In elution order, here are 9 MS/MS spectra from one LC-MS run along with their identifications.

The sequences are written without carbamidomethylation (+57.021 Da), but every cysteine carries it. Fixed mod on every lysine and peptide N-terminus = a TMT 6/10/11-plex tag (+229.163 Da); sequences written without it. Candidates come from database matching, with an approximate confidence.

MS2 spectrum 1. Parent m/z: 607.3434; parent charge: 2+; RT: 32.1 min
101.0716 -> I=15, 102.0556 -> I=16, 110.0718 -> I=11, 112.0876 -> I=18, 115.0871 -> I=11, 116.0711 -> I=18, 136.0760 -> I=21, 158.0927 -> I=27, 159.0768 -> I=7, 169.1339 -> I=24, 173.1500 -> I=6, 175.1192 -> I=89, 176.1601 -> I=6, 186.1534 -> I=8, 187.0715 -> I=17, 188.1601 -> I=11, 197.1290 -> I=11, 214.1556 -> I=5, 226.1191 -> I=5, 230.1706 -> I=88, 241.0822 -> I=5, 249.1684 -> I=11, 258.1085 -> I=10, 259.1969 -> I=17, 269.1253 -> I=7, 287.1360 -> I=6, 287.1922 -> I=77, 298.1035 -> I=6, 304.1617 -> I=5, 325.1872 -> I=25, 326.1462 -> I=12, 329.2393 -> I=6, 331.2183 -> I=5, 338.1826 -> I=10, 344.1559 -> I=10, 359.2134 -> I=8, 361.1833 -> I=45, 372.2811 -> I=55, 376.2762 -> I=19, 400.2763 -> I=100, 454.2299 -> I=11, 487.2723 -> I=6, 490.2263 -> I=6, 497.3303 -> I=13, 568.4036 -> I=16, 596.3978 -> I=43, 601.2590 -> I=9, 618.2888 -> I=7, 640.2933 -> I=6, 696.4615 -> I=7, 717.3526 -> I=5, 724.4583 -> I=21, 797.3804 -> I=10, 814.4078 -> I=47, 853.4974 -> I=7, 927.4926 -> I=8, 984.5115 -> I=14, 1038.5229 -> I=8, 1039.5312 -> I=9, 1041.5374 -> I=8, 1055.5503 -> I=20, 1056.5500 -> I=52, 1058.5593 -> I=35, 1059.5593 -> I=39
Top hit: GLPVQEGER
Confidence: very strong, 99%
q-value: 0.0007; Peptide ends: one end was not made by the enzyme; Residues the ladder does not order: none
Fragment ions:
- 101.0716: immonium Q
- 102.0556: immonium E
- 112.0876: immonium R-NH3
- 158.0927: y1-NH3
- 159.0768: EG-CO internal
- 169.1339: PV-CO internal
- 175.1192: y1
- 187.0715: EG internal
- 197.1290: PV internal
- 230.1706: tag ion
- 258.1085: QE internal
- 259.1969: a1
- 287.1360: y2-NH3
- 287.1922: b1
- 304.1617: y2
- 325.1872: PVQ internal
- 344.1559: y3-NH3
- 361.1833: y3
- 372.2811: a2
- 400.2763: b2
- 454.2299: PVQE internal
- 490.2263: y4
- 497.3303: b3
- 568.4036: a4
- 596.3978: b4
- 601.2590: y5-NH3
- 618.2888: y5
- 640.2933: PVQEGE internal
- 696.4615: a5
- 717.3526: y6
- 724.4583: b5
- 797.3804: y7-NH3
- 814.4078: y7
- 853.4974: b6
- 927.4926: y8

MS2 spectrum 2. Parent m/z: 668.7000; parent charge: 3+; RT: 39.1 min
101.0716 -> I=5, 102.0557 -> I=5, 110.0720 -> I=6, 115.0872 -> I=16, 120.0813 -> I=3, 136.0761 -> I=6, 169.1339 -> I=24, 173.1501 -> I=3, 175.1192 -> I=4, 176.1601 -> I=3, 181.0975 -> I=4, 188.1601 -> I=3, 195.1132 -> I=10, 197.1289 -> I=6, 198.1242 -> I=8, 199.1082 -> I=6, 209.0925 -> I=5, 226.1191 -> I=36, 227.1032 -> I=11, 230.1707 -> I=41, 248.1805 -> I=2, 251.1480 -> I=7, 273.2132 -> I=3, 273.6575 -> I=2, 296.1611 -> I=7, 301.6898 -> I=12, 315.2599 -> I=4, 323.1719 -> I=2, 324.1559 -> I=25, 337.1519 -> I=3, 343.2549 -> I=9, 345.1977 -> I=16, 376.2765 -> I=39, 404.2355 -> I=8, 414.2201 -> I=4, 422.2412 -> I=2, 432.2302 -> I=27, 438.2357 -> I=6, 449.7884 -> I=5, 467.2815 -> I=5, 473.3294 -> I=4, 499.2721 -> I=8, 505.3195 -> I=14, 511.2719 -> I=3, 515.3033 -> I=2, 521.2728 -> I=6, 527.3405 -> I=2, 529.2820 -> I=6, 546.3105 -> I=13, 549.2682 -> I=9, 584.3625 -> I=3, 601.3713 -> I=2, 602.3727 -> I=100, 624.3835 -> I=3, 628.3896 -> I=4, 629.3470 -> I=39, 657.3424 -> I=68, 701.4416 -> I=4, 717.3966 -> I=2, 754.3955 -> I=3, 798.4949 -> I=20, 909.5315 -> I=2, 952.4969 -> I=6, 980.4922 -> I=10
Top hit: DSPQPPEPQPVPEK at M+1
Confidence: strong, 85%
Runners-up: DSPQPPEPQ[+0.9840]PVPEK, very weak, 15%
Either deamidation, or the instrument picked a heavier isotope.
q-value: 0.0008; Residues the ladder does not order: P6-E7, P8-Q9
Fragment ions, taking the likeliest candidate:
- 101.0716: immonium Q
- 102.0557: immonium E
- 169.1339: PV-CO internal
- 195.1132: PP internal
- 197.1289: PV internal
- 198.1242: PQ-CO internal
- 199.1082: PE-CO internal
- 209.0925: PE-H2O internal
- 226.1191: PQ internal
- 227.1032: PE internal
- 230.1707: tag ion
- 301.6898: y3^2
- 323.1719: PQP internal
- 324.1559: PPE internal
- 345.1977: b1
- 376.2765: y1
- 404.2355: a2
- 414.2201: b2-H2O
- 422.2412: PQPV internal
- 432.2302: b2
- 505.3195: y2
- 511.2719: b3-H2O
- 529.2820: b3
- 549.2682: PQPPE internal
- 584.3625: y3-H2O
- 602.3727: y3
- 629.3470: a4
- 657.3424: b4
- 701.4416: y4
- 754.3955: b5
- 798.4949: y5
- 909.5315: y6-NH3
- 952.4969: a7
- 980.4922: b7

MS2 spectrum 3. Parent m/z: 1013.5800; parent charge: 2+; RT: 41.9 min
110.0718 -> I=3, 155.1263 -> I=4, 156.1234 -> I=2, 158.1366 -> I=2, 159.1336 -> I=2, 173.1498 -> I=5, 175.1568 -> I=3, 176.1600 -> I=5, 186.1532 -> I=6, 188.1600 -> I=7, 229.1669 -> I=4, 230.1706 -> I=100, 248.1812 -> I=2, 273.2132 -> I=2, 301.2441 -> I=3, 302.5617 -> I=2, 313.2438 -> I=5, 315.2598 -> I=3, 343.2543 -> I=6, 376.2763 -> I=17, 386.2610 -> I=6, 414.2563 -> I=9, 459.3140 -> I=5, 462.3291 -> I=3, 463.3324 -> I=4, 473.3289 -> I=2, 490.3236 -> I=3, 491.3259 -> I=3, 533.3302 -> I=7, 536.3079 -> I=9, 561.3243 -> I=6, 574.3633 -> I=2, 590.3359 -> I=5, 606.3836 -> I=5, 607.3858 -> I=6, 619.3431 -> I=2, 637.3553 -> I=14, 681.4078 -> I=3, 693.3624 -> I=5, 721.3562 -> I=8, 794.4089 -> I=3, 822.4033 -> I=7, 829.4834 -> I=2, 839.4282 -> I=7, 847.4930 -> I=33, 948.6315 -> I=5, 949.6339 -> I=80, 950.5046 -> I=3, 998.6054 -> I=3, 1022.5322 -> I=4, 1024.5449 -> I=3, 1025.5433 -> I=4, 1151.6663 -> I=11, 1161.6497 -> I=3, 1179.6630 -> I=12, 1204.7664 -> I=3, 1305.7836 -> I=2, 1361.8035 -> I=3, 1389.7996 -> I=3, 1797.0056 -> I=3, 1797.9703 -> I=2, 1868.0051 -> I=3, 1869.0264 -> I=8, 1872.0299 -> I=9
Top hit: PSFCTKPITCK
Confidence: very strong, 99%
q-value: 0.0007; Residues the ladder does not order: P1-S2, P7-I8
Fragment ions:
- 230.1706: tag ion
- 376.2763: y1
- 386.2610: a2
- 414.2563: b2
- 533.3302: a3
- 536.3079: y2
- 561.3243: b3
- 590.3359: b6^2
- 619.3431: y3-H2O
- 637.3553: y3
- 693.3624: a4
- 721.3562: b4
- 794.4089: a5
- 822.4033: b5
- 829.4834: y5-H2O
- 847.4930: y5
- 1151.6663: a6
- 1161.6497: b6-H2O
- 1179.6630: b6
- 1361.8035: a8
- 1389.7996: b8

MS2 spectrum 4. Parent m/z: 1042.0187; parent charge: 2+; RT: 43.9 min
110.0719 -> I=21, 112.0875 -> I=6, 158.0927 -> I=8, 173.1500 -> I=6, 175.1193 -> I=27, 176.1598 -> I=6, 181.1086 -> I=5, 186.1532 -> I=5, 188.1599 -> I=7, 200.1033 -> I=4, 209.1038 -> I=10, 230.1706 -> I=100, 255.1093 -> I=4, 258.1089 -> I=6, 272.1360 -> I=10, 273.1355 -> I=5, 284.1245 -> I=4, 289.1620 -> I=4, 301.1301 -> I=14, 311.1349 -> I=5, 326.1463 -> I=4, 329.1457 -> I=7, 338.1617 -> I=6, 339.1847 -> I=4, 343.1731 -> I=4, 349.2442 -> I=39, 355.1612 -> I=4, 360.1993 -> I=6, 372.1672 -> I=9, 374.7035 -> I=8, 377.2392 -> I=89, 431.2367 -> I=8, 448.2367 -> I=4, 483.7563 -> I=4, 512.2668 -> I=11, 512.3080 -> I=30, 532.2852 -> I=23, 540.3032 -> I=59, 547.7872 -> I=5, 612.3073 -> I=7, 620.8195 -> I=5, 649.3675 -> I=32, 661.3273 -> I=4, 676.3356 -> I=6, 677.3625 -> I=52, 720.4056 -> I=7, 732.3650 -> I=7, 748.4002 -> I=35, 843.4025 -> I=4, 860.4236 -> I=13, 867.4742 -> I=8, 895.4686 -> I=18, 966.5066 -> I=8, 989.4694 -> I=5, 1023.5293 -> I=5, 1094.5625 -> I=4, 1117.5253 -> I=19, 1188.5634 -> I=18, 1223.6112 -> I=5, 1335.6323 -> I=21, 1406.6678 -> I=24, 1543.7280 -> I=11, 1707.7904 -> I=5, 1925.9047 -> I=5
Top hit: FYHAFAGAEQAETAANR
Confidence: very strong, 99%
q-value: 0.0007; Peptide ends: one end was not made by the enzyme; Residues the ladder does not order: none
Fragment ions:
- 110.0719: immonium H
- 112.0875: immonium R-NH3
- 158.0927: y1-NH3
- 175.1193: y1
- 181.1086: HA-CO internal
- 200.1033: QA internal
- 209.1038: HA internal
- 230.1706: tag ion
- 258.1089: EQ internal
- 272.1360: y2-NH3
- 273.1355: YH-CO internal
- 289.1620: y2
- 301.1301: YH internal
- 311.1349: AEQ-H2O internal
- 329.1457: AEQ internal
- 343.1731: y3-NH3
- 349.2442: a1
- 360.1993: y3
- 372.1672: YHA internal
- 377.2392: b1
- 431.2367: y4
- 512.3080: a2
- 532.2852: y5
- 540.3032: b2
- 547.7872: b8^2
- 612.3073: b9^2
- 649.3675: a3
- 661.3273: y6
- 676.3356: b10^2
- 677.3625: b3
- 720.4056: a4
- 732.3650: y7
- 748.4002: b4
- 843.4025: y8-NH3
- 860.4236: y8
- 867.4742: a5
- 895.4686: b5
- 966.5066: b6
- 989.4694: y9
- 1023.5293: b7
- 1094.5625: b8
- 1117.5253: y11
- 1188.5634: y12
- 1223.6112: b9
- 1335.6323: y13
- 1406.6678: y14
- 1543.7280: y15

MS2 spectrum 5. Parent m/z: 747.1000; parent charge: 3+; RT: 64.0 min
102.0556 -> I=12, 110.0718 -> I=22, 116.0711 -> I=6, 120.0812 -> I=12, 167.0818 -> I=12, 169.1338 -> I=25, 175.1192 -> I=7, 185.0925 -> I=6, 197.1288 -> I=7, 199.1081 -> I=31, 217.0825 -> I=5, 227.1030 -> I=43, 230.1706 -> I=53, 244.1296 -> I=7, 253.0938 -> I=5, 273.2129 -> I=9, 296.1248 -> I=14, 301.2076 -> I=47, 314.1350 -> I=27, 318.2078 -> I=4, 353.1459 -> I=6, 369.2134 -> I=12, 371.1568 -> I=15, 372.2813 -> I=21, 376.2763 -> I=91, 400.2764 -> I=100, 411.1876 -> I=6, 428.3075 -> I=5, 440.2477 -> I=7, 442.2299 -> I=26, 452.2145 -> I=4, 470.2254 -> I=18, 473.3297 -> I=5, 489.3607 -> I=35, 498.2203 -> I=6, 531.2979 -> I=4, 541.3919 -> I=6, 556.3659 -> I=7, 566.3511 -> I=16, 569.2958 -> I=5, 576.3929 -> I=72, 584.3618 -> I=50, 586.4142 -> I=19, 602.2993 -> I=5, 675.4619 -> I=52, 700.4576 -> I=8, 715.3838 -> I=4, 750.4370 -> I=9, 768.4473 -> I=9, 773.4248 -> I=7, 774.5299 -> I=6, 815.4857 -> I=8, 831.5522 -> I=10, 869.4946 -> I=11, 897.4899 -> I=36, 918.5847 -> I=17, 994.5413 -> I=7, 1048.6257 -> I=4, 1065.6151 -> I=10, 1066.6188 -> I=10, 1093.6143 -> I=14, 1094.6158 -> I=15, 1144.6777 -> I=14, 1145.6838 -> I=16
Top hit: AVPSPSEPVPESGVVSIK at M+2
Confidence: very strong, 99%
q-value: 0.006; Residues the ladder does not order: P3-S4, P5-S6, P10-E11
Fragment ions:
- 102.0556: immonium E
- 167.0818: PS-H2O internal
- 169.1338: VP-CO internal
- 185.0925: PS internal
- 197.1288: VP internal
- 199.1081: EP-CO internal
- 217.0825: SE internal
- 227.1030: EP internal
- 230.1706: tag ion
- 244.1296: SGV internal
- 273.2129: a1
- 296.1248: PSE-H2O internal
- 301.2076: b1
- 314.1350: PSE internal
- 371.1568: PESG internal
- 372.2813: a2
- 376.2763: y1
- 400.2764: b2
- 411.1876: PSEP internal
- 470.2254: PESGV internal
- 489.3607: y2
- 498.2203: PSPSE internal
- 556.3659: a4
- 566.3511: b4-H2O
- 569.2958: PESGVV internal
- 576.3929: y3
- 584.3618: b4
- 675.4619: y4
- 750.4370: b6-H2O
- 768.4473: b6
- 774.5299: y5
- 831.5522: y6
- 869.4946: a7
- 897.4899: b7
- 918.5847: y7
- 994.5413: b8
- 1065.6151: a9
- 1066.6188: a9+i
- 1093.6143: b9
- 1094.6158: b9+i
- 1144.6777: y9
- 1145.6838: y9+i

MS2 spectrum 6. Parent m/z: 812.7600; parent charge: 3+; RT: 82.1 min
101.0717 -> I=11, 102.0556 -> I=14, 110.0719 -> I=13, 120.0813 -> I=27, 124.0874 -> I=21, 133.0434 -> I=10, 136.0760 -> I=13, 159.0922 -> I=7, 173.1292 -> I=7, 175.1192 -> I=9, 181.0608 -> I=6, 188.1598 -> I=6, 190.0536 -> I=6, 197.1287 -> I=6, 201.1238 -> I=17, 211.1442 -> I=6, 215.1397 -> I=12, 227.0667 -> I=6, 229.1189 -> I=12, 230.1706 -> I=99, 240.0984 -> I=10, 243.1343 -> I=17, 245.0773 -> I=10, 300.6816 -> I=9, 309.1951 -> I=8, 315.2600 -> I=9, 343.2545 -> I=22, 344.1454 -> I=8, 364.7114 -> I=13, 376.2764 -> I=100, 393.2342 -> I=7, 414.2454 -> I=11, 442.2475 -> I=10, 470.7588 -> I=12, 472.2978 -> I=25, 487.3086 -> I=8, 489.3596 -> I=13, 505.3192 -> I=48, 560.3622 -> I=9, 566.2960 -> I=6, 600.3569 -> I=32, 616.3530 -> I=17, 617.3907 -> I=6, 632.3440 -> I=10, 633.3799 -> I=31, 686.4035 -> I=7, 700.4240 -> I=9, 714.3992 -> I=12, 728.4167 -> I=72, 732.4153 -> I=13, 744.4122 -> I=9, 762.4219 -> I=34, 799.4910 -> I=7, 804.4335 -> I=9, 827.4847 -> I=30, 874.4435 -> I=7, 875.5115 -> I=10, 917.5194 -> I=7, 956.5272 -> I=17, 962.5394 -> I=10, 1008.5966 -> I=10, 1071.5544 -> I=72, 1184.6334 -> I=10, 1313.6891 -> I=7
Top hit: LEQQVEDLECSLEQEK at M+1
Confidence: strong, 90%
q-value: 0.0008; Residues the ladder does not order: none
Fragment ions:
- 101.0717: immonium Q
- 102.0556: immonium E
- 133.0434: immonium C(cam)
- 173.1292: SL-CO internal
- 201.1238: SL internal
- 215.1397: LE-CO internal
- 227.0667: ED-H2O internal
- 229.1189: VE internal
- 230.1706: tag ion
- 243.1343: LE internal
- 245.0773: ED internal
- 315.2600: a1
- 343.2545: b1
- 344.1454: VED internal
- 376.2764: y1
- 472.2978: b2
- 487.3086: y2-H2O
- 505.3192: y2
- 600.3569: b3
- 616.3530: y3-NH3
- 633.3799: y3
- 700.4240: a4
- 728.4167: b4
- 744.4122: y4-H2O
- 762.4219: y4
- 799.4910: a5
- 827.4847: b5
- 875.5115: y5
- 956.5272: b6
- 962.5394: y6
- 1071.5544: b7
- 1184.6334: b8
- 1313.6891: b9

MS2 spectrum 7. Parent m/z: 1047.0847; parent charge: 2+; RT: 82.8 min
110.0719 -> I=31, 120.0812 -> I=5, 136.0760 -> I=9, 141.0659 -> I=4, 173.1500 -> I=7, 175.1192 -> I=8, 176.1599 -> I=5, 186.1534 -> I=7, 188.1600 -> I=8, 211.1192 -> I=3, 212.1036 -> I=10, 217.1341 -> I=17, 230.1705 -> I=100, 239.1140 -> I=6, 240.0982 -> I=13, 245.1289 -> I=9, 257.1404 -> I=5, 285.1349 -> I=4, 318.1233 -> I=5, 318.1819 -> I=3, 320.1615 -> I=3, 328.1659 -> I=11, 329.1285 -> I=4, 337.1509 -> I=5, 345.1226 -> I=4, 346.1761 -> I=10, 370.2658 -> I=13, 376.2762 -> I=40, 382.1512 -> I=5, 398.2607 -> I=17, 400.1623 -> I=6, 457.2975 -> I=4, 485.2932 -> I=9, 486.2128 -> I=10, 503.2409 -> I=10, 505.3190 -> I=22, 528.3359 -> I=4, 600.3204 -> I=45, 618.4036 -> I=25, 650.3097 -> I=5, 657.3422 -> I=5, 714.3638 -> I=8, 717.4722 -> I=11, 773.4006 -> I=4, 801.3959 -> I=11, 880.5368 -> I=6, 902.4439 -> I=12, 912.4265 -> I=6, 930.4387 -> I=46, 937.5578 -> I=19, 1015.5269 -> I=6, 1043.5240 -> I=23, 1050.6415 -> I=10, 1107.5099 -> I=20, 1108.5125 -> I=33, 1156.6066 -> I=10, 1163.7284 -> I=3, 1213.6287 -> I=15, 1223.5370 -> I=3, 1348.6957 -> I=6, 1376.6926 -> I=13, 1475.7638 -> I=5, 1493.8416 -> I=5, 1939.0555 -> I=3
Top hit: PASDGGSEILGYVLEK
Confidence: very strong, 99%
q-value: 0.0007; Residues the ladder does not order: P1-A2
Fragment ions:
- 136.0760: immonium Y
- 230.1705: tag ion
- 320.1615: GYV internal
- 370.2658: a2
- 376.2762: y1
- 398.2607: b2
- 457.2975: a3
- 485.2932: b3
- 505.3190: y2
- 600.3204: b4
- 618.4036: y3
- 657.3422: b5
- 714.3638: b6
- 717.4722: y4
- 773.4006: a7
- 801.3959: b7
- 880.5368: y5
- 902.4439: a8
- 912.4265: b8-H2O
- 930.4387: b8
- 937.5578: y6
- 1015.5269: a9
- 1043.5240: b9
- 1050.6415: y7
- 1156.6066: b10
- 1163.7284: y8
- 1213.6287: b11
- 1348.6957: a12
- 1376.6926: b12
- 1475.7638: b13
- 1493.8416: y12

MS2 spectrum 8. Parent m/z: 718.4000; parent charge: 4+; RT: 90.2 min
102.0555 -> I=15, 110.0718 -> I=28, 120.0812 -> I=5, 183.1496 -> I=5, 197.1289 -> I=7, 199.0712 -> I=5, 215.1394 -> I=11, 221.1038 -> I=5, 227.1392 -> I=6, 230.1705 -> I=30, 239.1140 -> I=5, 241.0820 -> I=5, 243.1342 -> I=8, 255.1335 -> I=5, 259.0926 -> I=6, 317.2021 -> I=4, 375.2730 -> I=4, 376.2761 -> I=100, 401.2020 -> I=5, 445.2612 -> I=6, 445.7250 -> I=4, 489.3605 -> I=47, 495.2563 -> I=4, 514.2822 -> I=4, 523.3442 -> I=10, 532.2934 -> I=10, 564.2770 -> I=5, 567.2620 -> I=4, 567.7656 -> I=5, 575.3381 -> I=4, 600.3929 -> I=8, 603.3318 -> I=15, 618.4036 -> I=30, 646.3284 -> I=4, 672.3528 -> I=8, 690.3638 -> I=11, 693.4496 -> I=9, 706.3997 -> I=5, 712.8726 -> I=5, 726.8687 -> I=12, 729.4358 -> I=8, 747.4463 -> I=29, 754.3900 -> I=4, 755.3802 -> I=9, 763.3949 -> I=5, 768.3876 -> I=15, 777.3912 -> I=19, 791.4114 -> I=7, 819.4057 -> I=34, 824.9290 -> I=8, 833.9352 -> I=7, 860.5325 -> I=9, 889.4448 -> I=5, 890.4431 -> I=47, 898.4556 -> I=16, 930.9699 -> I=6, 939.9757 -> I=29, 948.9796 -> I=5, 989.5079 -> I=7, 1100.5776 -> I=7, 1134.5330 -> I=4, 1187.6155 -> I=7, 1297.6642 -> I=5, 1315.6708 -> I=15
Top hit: SQSASEAPLSQHTLETLLEEIK at M+1
Confidence: very strong, 99%
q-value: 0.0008; Residues the ladder does not order: P8-L9
Fragment ions:
- 102.0555: immonium E
- 110.0718: immonium H
- 197.1289: TL-H2O internal
- 215.1394: TL internal
- 221.1038: HT-H2O internal
- 230.1705: tag ion
- 239.1140: HT internal
- 241.0820: EE-H2O internal
- 243.1342: LE internal
- 259.0926: EE internal
- 317.2021: b1
- 376.2761: y1
- 445.2612: b2
- 489.3605: y2
- 514.2822: b3-H2O
- 532.2934: b3
- 575.3381: a4
- 600.3929: y3-H2O
- 603.3318: b4
- 618.4036: y3
- 672.3528: b5-H2O
- 690.3638: b5
- 726.8687: b12^2
- 729.4358: y4-H2O
- 747.4463: y4
- 768.3876: b13-H2O^2
- 777.3912: b13^2
- 791.4114: a6
- 819.4057: b6
- 824.9290: b14-H2O^2
- 833.9352: b14^2
- 860.5325: y5
- 889.4448: b15-H2O^2
- 890.4431: b7
- 898.4556: b15^2
- 939.9757: b16-H2O^2
- 948.9796: b16^2
- 1100.5776: b9
- 1187.6155: b10
- 1297.6642: b11-H2O
- 1315.6708: b11

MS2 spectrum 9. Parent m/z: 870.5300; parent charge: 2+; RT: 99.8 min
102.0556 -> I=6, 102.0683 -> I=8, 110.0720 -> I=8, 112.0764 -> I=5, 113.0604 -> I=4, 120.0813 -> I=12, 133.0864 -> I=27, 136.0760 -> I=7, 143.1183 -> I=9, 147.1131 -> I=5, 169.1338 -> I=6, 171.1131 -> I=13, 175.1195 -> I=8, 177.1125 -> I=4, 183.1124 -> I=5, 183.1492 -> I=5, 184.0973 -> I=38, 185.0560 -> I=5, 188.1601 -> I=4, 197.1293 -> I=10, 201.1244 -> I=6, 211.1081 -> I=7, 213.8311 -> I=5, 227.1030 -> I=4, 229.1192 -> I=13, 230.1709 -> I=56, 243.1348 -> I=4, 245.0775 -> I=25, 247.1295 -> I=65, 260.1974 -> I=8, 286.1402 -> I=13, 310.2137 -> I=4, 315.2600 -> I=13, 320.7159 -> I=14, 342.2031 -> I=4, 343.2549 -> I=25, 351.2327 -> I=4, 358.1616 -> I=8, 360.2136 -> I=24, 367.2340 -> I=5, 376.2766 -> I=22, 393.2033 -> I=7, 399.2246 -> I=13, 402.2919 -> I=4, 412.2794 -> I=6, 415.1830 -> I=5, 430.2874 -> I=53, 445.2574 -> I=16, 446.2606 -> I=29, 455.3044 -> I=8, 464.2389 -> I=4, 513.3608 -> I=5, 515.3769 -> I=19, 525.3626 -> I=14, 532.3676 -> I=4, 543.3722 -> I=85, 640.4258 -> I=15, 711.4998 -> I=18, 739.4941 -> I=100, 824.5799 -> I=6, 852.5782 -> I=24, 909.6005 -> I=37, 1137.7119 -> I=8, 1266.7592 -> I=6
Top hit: ISLPVLHSDTAK at M+1
Confidence: very strong, 99%
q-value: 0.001; Residues the ladder does not order: H7-A11
Fragment ions:
- 110.0720: immonium H
- 230.1709: tag ion
- 310.2137: LPV internal
- 315.2600: a1
- 343.2549: b1
- 376.2766: y1
- 402.2919: a2
- 412.2794: b2-H2O
- 430.2874: b2
- 515.3769: a3
- 525.3626: b3-H2O
- 543.3722: b3
- 640.4258: b4
- 711.4998: a5
- 739.4941: b5
- 824.5799: a6
- 852.5782: b6

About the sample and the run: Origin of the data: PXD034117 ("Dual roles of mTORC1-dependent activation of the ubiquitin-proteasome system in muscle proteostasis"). The sample was sourced from Mus musculus. Gastrocnemius or tibialis anterior lysed in SDC, trypsin digested, TMT 10-plex labeled, high-pH fractionated into 12 fractions; nanoLC (EASY-nLC 1000, C18, 90 min gradient) on Q Exactive HF, HCD. The sample: material: skeletal muscle. The sample was digested using trypsin. Spectra were acquired on Q Exactive HF.